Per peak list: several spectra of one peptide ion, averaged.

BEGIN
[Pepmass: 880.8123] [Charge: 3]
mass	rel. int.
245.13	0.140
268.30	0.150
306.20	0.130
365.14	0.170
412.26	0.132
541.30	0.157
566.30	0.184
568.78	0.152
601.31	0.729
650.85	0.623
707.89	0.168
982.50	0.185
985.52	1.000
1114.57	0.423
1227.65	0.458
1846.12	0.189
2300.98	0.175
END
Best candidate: LMAAHRHEIAAVIIEPIVQGAGGMR (90%)
Modified residues: none
Theoretical neutral mass: 2639.4152 Da
Matched intensity: 65%
Bond coverage: 6 of 24
Taxon: Escherichia coli
Order taken from the database: L1-M2, A3-A11, P16-R25
Peak assignments: y10 = 985.52, y11 = 1114.57, y12 = 1227.65, b2 = 245.13, b11²⁺ = 601.31, b12²⁺ = 650.85

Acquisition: The sample was prepared from Escherichia coli. Fragmented by HCD.